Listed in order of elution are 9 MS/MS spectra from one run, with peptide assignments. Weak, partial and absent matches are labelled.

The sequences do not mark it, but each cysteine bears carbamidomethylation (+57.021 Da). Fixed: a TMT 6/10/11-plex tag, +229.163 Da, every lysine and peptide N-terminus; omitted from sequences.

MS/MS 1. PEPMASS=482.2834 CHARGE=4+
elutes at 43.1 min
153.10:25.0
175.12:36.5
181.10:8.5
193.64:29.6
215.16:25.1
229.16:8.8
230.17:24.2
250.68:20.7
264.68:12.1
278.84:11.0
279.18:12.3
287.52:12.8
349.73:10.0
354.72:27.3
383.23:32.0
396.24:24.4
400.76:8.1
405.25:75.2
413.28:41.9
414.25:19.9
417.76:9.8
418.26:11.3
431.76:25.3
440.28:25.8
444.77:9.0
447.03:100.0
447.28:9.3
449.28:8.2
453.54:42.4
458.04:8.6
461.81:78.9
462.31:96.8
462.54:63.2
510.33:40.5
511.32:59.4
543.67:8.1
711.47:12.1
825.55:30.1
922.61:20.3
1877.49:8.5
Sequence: RAAPT(ph)TPPPPVKR (medium); else RAAPTT(ph)PPPPVKR (very low)
Fragment matches (first sequence):
153.10:25.0 (unknown)
175.12:36.5 (y1)
181.10:8.5 (unknown)
193.64:29.6 (b1++)
215.16:25.1 (unknown)
229.16:8.8 (b2++)
230.17:24.2 (whole tag)
250.68:20.7 (unknown)
264.68:12.1 (b3++)
278.84:11.0 (unknown)
279.18:12.3 (unknown)
287.52:12.8 (unknown)
349.73:10.0 (unknown)
354.72:27.3 (b5-H3PO4++)
383.23:32.0 (unknown)
396.24:24.4 (unknown)
400.76:8.1 (unknown)
405.25:75.2 (b6-H3PO4++)
413.28:41.9 (y5++)
414.25:19.9 (unknown)
417.76:9.8 (unknown)
418.26:11.3 (unknown)
431.76:25.3 (unknown)
440.28:25.8 (b2-NH3)
444.77:9.0 (unknown)
447.03:100.0 (unknown)
447.28:9.3 (unknown)
449.28:8.2 (unknown)
453.54:42.4 (unknown)
458.04:8.6 (unknown)
461.81:78.9 (y6++)
462.31:96.8 (unknown)
462.54:63.2 (unknown)
510.33:40.5 (y7++)
511.32:59.4 (b3-NH3)
543.67:8.1 (unknown)
711.47:12.1 (y4-NH3)
825.55:30.1 (y5)
922.61:20.3 (y6)
1877.49:8.5 (unknown)

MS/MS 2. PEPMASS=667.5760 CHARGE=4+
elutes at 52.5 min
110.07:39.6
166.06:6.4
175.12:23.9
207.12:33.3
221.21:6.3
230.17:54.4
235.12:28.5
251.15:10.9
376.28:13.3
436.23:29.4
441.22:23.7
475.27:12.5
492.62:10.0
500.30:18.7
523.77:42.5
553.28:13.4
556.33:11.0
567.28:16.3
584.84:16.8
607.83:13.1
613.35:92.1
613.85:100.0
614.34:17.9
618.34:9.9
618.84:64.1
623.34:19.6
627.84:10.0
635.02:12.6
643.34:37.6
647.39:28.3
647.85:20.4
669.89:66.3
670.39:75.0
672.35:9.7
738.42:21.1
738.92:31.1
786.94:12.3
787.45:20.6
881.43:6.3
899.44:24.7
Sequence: SGTAS(ph)GGST(ph)PHLGGPGPGRPSSK (low); else SGTAS(ph)GGS(ph)TPHLGGPGPGRPSSK (very low); else SGTASGGS(ph)T(ph)PHLGGPGPGRPSSK (very low)
Fragment matches (first sequence):
110.07:39.6 (imm H)
166.06:6.4 (unknown)
175.12:23.9 (unknown)
207.12:33.3 (unknown)
221.21:6.3 (unknown)
230.17:54.4 (whole tag)
235.12:28.5 (unknown)
251.15:10.9 (unknown)
376.28:13.3 (y1)
436.23:29.4 (unknown)
441.22:23.7 (unknown)
475.27:12.5 (b3)
492.62:10.0 (y13+++)
500.30:18.7 (unknown)
523.77:42.5 (unknown)
553.28:13.4 (unknown)
556.33:11.0 (y9++)
567.28:16.3 (unknown)
584.84:16.8 (y10++)
607.83:13.1 (unknown)
613.35:92.1 (y11++)
613.85:100.0 (y11++ M+1)
614.34:17.9 (unknown)
618.34:9.9 (unknown)
618.84:64.1 (unknown)
623.34:19.6 (unknown)
627.84:10.0 (unknown)
635.02:12.6 (unknown)
643.34:37.6 (unknown)
647.39:28.3 (y4)
647.85:20.4 (unknown)
669.89:66.3 (y12++)
670.39:75.0 (y12++ M+1)
672.35:9.7 (b6-H3PO4)
738.42:21.1 (y13++)
738.92:31.1 (y13++ M+1)
786.94:12.3 (y14++)
787.45:20.6 (y14++ M+1)
881.43:6.3 (unknown)
899.44:24.7 (unknown)

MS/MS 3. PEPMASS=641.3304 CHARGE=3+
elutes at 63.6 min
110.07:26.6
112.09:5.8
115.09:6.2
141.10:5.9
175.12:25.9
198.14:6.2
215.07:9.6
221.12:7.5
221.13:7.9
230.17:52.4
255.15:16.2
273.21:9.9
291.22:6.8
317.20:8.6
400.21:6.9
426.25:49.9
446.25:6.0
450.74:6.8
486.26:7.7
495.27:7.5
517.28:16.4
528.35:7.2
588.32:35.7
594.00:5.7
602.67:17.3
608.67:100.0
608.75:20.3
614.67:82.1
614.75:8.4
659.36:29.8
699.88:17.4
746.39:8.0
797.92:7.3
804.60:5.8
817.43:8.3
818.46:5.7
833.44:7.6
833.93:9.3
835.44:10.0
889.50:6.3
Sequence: SEAAASATAALRS(ph)PGPR (high)
Fragment matches:
110.07:26.6 (unknown)
112.09:5.8 (imm R-NH3)
115.09:6.2 (unknown)
141.10:5.9 (unknown)
175.12:25.9 (y1)
198.14:6.2 (unknown)
215.07:9.6 (unknown)
221.12:7.5 (unknown)
221.13:7.9 (unknown)
230.17:52.4 (whole tag)
255.15:16.2 (y2-NH3)
273.21:9.9 (unknown)
291.22:6.8 (unknown)
317.20:8.6 (b1)
400.21:6.9 (unknown)
426.25:49.9 (y4)
446.25:6.0 (b2)
450.74:6.8 (unknown)
486.26:7.7 (unknown)
495.27:7.5 (y5-H3PO4)
517.28:16.4 (b3)
528.35:7.2 (unknown)
588.32:35.7 (b4)
594.00:5.7 (unknown)
602.67:17.3 (unknown)
608.67:100.0 (p-H3PO4+++)
608.75:20.3 (unknown)
614.67:82.1 (unknown)
614.75:8.4 (unknown)
659.36:29.8 (b5)
699.88:17.4 (b13-H3PO4++)
746.39:8.0 (b6)
797.92:7.3 (unknown)
804.60:5.8 (unknown)
817.43:8.3 (b7)
818.46:5.7 (unknown)
833.44:7.6 (unknown)
833.93:9.3 (unknown)
835.44:10.0 (unknown)
889.50:6.3 (unknown)

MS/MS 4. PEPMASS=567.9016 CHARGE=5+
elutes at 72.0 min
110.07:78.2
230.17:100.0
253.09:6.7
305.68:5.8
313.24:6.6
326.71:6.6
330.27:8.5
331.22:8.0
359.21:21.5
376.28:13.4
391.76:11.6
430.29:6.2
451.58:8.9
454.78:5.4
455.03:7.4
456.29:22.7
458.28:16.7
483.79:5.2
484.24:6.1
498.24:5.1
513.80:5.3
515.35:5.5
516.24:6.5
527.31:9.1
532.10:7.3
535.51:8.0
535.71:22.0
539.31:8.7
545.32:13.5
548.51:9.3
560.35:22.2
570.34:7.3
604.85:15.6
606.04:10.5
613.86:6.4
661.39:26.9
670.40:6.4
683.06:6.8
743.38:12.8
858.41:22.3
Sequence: EVSM(ox)DDHKLS(ph)LDELHRK (fairly high); else EVS(ph)M(ox)DDHKLSLDELHRK (very low)
Fragment matches (first sequence):
110.07:78.2 (imm H)
230.17:100.0 (whole tag)
253.09:6.7 (DH internal)
305.68:5.8 (unknown)
313.24:6.6 (unknown)
326.71:6.6 (y3-NH3++)
330.27:8.5 (unknown)
331.22:8.0 (a1)
359.21:21.5 (b1)
376.28:13.4 (y1)
391.76:11.6 (y4++)
430.29:6.2 (a2)
451.58:8.9 (unknown)
454.78:5.4 (unknown)
455.03:7.4 (unknown)
456.29:22.7 (y5++)
458.28:16.7 (b2)
483.79:5.2 (unknown)
484.24:6.1 (unknown)
498.24:5.1 (unknown)
513.80:5.3 (y6++)
515.35:5.5 (y2-NH3)
516.24:6.5 (unknown)
527.31:9.1 (b3-H2O)
532.10:7.3 (unknown)
535.51:8.0 (unknown)
535.71:22.0 (unknown)
539.31:8.7 (unknown)
545.32:13.5 (b3)
548.51:9.3 (unknown)
560.35:22.2 (unknown)
570.34:7.3 (y7++)
604.85:15.6 (y8-H3PO4++)
606.04:10.5 (unknown)
613.86:6.4 (unknown)
661.39:26.9 (y9-H3PO4++)
670.40:6.4 (unknown)
683.06:6.8 (unknown)
743.38:12.8 (b5-CH4SO)
858.41:22.3 (b6-CH4SO)

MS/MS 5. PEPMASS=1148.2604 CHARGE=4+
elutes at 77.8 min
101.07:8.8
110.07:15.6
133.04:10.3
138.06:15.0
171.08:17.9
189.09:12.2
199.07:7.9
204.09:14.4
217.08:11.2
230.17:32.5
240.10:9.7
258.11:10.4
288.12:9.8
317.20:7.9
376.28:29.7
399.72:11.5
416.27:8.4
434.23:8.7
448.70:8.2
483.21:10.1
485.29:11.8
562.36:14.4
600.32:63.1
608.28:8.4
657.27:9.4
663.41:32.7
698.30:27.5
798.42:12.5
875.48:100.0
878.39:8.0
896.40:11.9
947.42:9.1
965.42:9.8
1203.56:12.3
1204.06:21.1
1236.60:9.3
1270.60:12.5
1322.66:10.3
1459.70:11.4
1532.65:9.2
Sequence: SVS(ph)DPTSCTSSEAVSTSQPAM(ox)AACQHQHSSTGDPDTWK (fairly high)
Fragment matches:
101.07:8.8 (imm Q)
110.07:15.6 (imm H)
133.04:10.3 (imm C(cam))
138.06:15.0 (unknown)
171.08:17.9 (TS-H2O internal)
189.09:12.2 (TS internal)
199.07:7.9 (SE-H2O internal)
204.09:14.4 (unknown)
217.08:11.2 (SE internal)
230.17:32.5 (whole tag)
240.10:9.7 (unknown)
258.11:10.4 (unknown)
288.12:9.8 (SEA internal)
317.20:7.9 (b1)
376.28:29.7 (y1)
399.72:11.5 (unknown)
416.27:8.4 (b2)
434.23:8.7 (unknown)
448.70:8.2 (unknown)
483.21:10.1 (unknown)
485.29:11.8 (b3-H3PO4)
562.36:14.4 (y2)
600.32:63.1 (b4-H3PO4)
608.28:8.4 (unknown)
657.27:9.4 (unknown)
663.41:32.7 (y3)
698.30:27.5 (b4)
798.42:12.5 (b6-H3PO4)
875.48:100.0 (y5)
878.39:8.0 (b6-H2O)
896.40:11.9 (b6)
947.42:9.1 (unknown)
965.42:9.8 (b7-H2O)
1203.56:12.3 (unknown)
1204.06:21.1 (unknown)
1236.60:9.3 (unknown)
1270.60:12.5 (unknown)
1322.66:10.3 (y10)
1459.70:11.4 (y11)
1532.65:9.2 (unknown)

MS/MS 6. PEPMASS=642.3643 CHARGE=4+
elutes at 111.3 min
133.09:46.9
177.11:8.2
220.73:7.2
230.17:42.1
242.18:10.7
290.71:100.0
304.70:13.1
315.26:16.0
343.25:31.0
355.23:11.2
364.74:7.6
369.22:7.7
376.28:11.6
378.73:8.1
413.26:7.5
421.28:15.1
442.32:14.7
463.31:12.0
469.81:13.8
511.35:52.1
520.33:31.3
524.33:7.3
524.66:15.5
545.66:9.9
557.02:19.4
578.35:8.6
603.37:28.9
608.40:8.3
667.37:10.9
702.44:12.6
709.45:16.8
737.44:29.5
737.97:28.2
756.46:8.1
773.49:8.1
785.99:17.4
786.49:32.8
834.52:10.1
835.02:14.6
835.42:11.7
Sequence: LVS(ph)PEPPPKGFLVM(ox)GSK (high)
Fragment matches:
133.09:46.9 (unknown)
177.11:8.2 (unknown)
220.73:7.2 (unknown)
230.17:42.1 (whole tag)
242.18:10.7 (unknown)
290.71:100.0 (unknown)
304.70:13.1 (unknown)
315.26:16.0 (a1)
343.25:31.0 (b1)
355.23:11.2 (unknown)
364.74:7.6 (unknown)
369.22:7.7 (unknown)
376.28:11.6 (y1)
378.73:8.1 (unknown)
413.26:7.5 (unknown)
421.28:15.1 (unknown)
442.32:14.7 (b2)
463.31:12.0 (y2)
469.81:13.8 (unknown)
511.35:52.1 (b3-H3PO4)
520.33:31.3 (y3)
524.33:7.3 (unknown)
524.66:15.5 (unknown)
545.66:9.9 (y11+++)
557.02:19.4 (unknown)
578.35:8.6 (unknown)
603.37:28.9 (y4-CH4SO)
608.40:8.3 (b4-H3PO4)
667.37:10.9 (y4)
702.44:12.6 (y5-CH4SO)
709.45:16.8 (unknown)
737.44:29.5 (b5-H3PO4)
737.97:28.2 (unknown)
756.46:8.1 (PPKGF internal)
773.49:8.1 (unknown)
785.99:17.4 (unknown)
786.49:32.8 (unknown)
834.52:10.1 (unknown)
835.02:14.6 (unknown)
835.42:11.7 (b5)

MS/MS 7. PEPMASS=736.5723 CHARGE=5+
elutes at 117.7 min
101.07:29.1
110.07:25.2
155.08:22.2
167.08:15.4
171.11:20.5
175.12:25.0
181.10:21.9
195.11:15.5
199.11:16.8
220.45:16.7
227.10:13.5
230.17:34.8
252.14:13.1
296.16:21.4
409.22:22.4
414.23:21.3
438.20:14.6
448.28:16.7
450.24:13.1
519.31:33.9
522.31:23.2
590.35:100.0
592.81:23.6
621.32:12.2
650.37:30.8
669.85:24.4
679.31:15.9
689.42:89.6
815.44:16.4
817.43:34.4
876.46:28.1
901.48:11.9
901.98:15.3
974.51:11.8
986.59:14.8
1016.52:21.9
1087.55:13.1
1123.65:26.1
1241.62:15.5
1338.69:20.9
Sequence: AFAAVPTVHPPENSATQPPTPGPAAS(ph)PEQLSFR (high)
Fragment matches:
101.07:29.1 (imm Q)
110.07:25.2 (imm H)
155.08:22.2 (PG internal)
167.08:15.4 (unknown)
171.11:20.5 (AV internal)
175.12:25.0 (y1)
181.10:21.9 (PT-H2O internal)
195.11:15.5 (PP internal)
199.11:16.8 (PT internal)
220.45:16.7 (unknown)
227.10:13.5 (PE internal)
230.17:34.8 (whole tag)
252.14:13.1 (PGP internal)
296.16:21.4 (PPT internal)
409.22:22.4 (y3)
414.23:21.3 (unknown)
438.20:14.6 (PPEN internal)
448.28:16.7 (b2)
450.24:13.1 (PPTPG internal)
519.31:33.9 (b3)
522.31:23.2 (y4)
590.35:100.0 (b4)
592.81:23.6 (y11-H3PO4++)
621.32:12.2 (y12-H3PO4++)
650.37:30.8 (y5)
669.85:24.4 (y13-H3PO4++)
679.31:15.9 (unknown)
689.42:89.6 (b5)
815.44:16.4 (b14-H2O++)
817.43:34.4 (y16-H3PO4++)
876.46:28.1 (y7)
901.48:11.9 (b16-H2O++)
901.98:15.3 (b16-NH3++)
974.51:11.8 (b17++)
986.59:14.8 (b8)
1016.52:21.9 (y9-H3PO4)
1087.55:13.1 (y10-H3PO4)
1123.65:26.1 (b9)
1241.62:15.5 (y12-H3PO4)
1338.69:20.9 (y13-H3PO4)

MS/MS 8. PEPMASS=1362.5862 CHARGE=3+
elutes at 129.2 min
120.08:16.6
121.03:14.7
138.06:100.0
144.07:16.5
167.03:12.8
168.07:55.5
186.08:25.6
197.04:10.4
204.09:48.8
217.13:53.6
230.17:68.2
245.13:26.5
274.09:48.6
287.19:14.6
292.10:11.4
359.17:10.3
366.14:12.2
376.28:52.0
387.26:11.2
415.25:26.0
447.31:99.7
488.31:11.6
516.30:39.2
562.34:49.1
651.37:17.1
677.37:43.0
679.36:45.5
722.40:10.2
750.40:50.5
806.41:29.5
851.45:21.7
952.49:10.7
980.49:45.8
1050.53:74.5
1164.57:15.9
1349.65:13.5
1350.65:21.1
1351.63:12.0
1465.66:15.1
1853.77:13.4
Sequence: GQTYATEWS(ph)DDESGNPFGGNEANGGANPFEDDAK (fairly high); else GQTYATEWSDDES(ph)GNPFGGNEANGGANPFEDDAK (very low)
Fragment matches (first sequence):
120.08:16.6 (imm F)
121.03:14.7 (unknown)
138.06:100.0 (unknown)
144.07:16.5 (unknown)
167.03:12.8 (unknown)
168.07:55.5 (unknown)
186.08:25.6 (unknown)
197.04:10.4 (unknown)
204.09:48.8 (unknown)
217.13:53.6 (PF-CO internal)
230.17:68.2 (whole tag)
245.13:26.5 (PF internal)
274.09:48.6 (unknown)
287.19:14.6 (b1)
292.10:11.4 (unknown)
359.17:10.3 (NPF internal)
366.14:12.2 (unknown)
376.28:52.0 (y1)
387.26:11.2 (a2)
415.25:26.0 (b2)
447.31:99.7 (y2)
488.31:11.6 (a3)
516.30:39.2 (b3)
562.34:49.1 (y3)
651.37:17.1 (a4)
677.37:43.0 (y4)
679.36:45.5 (b4)
722.40:10.2 (a5)
750.40:50.5 (b5)
806.41:29.5 (y5)
851.45:21.7 (b6)
952.49:10.7 (a7)
980.49:45.8 (b7)
1050.53:74.5 (y7)
1164.57:15.9 (y8)
1349.65:13.5 (y11)
1350.65:21.1 (y11 M+1)
1351.63:12.0 (unknown)
1465.66:15.1 (b11-H3PO4)
1853.77:13.4 (unknown)

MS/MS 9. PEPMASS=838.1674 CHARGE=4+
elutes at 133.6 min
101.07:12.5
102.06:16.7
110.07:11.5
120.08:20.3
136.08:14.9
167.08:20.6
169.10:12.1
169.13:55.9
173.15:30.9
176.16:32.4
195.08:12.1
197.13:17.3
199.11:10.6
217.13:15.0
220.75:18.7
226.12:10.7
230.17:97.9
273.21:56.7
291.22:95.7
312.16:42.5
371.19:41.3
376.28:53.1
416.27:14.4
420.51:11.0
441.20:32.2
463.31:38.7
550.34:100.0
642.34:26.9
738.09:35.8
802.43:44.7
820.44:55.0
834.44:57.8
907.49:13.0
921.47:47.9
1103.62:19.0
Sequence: VSTTTDSPVS(ph)PAQAAS(ph)PFIPVDELSSK (fairly high)
Fragment matches:
101.07:12.5 (imm Q)
102.06:16.7 (imm E)
110.07:11.5 (unknown)
120.08:20.3 (imm F)
136.08:14.9 (unknown)
167.08:20.6 (unknown)
169.10:12.1 (unknown)
169.13:55.9 (unknown)
173.15:30.9 (unknown)
176.16:32.4 (unknown)
195.08:12.1 (unknown)
197.13:17.3 (unknown)
199.11:10.6 (unknown)
217.13:15.0 (unknown)
220.75:18.7 (unknown)
226.12:10.7 (unknown)
230.17:97.9 (whole tag)
273.21:56.7 (unknown)
291.22:95.7 (unknown)
312.16:42.5 (PVD internal)
371.19:41.3 (unknown)
376.28:53.1 (y1)
416.27:14.4 (b2)
420.51:11.0 (unknown)
441.20:32.2 (PVDE internal)
463.31:38.7 (y2)
550.34:100.0 (y3)
642.34:26.9 (unknown)
738.09:35.8 (unknown)
802.43:44.7 (unknown)
820.44:55.0 (unknown)
834.44:57.8 (b6)
907.49:13.0 (y6)
921.47:47.9 (b7)
1103.62:19.0 (y8)

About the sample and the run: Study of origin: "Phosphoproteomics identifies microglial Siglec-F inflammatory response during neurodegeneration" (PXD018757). The sample under study is from Mus musculus. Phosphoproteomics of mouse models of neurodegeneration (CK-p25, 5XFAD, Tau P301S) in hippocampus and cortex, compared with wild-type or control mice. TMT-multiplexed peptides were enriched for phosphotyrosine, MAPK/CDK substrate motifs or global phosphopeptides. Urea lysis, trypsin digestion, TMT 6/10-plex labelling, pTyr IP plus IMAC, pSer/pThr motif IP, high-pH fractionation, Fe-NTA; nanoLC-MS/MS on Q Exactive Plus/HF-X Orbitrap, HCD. Experimental condition: method: TMT labelled, phosphopeptide enrichment, LC-MS/MS. Digestion protease: trypsin. Fragmented using HCD.